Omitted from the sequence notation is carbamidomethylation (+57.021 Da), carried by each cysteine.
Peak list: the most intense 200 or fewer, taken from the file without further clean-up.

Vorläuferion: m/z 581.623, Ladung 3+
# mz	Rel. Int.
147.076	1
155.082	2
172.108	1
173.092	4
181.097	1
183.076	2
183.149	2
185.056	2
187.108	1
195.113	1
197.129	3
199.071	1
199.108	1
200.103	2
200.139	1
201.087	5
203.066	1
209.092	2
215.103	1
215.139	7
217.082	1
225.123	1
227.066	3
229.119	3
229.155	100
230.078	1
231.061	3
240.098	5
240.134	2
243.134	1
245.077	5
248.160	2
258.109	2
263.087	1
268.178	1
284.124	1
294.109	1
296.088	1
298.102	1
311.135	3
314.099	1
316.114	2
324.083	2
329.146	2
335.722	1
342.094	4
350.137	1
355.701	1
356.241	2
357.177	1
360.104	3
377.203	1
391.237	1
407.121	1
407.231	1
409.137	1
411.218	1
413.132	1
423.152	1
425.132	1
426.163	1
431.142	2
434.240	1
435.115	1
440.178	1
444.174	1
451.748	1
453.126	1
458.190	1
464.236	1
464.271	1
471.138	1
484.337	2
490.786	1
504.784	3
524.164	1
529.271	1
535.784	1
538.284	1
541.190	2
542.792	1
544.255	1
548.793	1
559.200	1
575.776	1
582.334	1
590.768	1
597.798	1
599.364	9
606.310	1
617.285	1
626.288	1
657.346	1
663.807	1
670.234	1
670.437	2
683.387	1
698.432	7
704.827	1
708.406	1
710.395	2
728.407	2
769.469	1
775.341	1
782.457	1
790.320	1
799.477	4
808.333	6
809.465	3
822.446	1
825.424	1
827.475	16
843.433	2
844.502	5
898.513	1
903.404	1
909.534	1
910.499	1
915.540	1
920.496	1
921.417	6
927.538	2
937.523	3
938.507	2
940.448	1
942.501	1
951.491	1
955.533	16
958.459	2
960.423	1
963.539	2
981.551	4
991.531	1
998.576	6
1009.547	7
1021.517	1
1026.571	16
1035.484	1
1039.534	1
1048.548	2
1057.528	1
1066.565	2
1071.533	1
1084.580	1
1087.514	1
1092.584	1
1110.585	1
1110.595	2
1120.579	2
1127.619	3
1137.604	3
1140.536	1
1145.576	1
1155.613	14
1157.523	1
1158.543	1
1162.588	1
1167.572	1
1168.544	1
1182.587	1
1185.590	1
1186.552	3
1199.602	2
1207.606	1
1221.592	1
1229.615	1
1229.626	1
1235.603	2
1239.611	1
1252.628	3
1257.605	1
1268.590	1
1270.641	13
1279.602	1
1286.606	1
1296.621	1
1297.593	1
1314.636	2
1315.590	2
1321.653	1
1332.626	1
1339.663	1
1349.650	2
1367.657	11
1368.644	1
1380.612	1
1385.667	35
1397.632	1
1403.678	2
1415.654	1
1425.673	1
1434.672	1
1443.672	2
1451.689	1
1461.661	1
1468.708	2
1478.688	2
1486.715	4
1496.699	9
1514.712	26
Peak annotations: 172.11 int. QA-CO, 173.09 int. AE-CO, 183.08 int. AE-H2O, 187.11 int. DV-CO, 200.10 int. QA, 200.14 b2, 201.09 int. AE, 203.07 int. DD-CO, 215.10 int. DV, 217.08 int. ED-CO, 227.07 int. ED-H2O, 229.12 int. VE, 229.16 y2, 231.06 int. DD, 240.10 int. EQ-H2O, 245.08 int. ED, 258.11 int. EQ, 298.10 int. AED-H2O, 311.14 int. EQA-H2O, 316.11 int. AED, 329.15 int. EQA, 342.09 int. EDD-H2O, 356.24 b3, 357.18 int. VEQ, 360.10 int. EDD, 431.14 int. AEDD, 444.17 int. QAED, 458.19 int. EQAE, 484.34 b4, 504.78 b9-H2O++, 599.36 b5, 670.44 a6, 698.43 b6, 799.48 a7, 809.47 b7-H2O, 827.48 b7, 927.54 a8, 937.52 b8-H2O, 938.51 b8-NH3, 955.53 b8, 998.58 a9, 1009.55 b9-NH3, 1026.57 b9, 1127.62 a10, 1137.60 b10-H2O, 1155.61 b10, 1252.63 b11-H2O, 1270.64 b11, 1367.66 b12-H2O, 1385.67 b12, 1486.72 a13, 1496.70 b13-H2O, 1514.71 b13
Ranking:
1) AKRKDVEQAEDDEPL (secure, 99%)
Formula: C72H119N21O29
Calculated mass: 1741.8483 Da
Explained intensity: 68%
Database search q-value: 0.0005
From protein: Pescadillo homolog (lpd-7, Q95Y89)
Position in protein: 276-290
Protein's organism: Caenorhabditis elegans
Observed mass: 1741.847 Da
Order not fixed by the main ion series: A1-K2, P14-L15

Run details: Origin (species): Caenorhabditis elegans. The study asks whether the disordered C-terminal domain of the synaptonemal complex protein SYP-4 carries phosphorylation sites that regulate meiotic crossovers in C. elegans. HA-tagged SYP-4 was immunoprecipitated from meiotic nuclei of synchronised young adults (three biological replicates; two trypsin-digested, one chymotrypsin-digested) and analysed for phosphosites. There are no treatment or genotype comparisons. Recorded for this sample: strain: syp-4::ha(ie29); gfp::cosa-1(meIs8); genotype: HA-tagged SYP-4, GFP-tagged COSA-1; material: meiotic nuclei from germline; time: young adult (48 hours after L1); medium: peptone-enriched nematode growth medium with E. coli OP50; treatment: bait: anti-HA antibody (SYP-4::HA); extract: anti-HA immunoprecipitation, in-gel digestion. Proteolytic enzyme: chymotrypsin.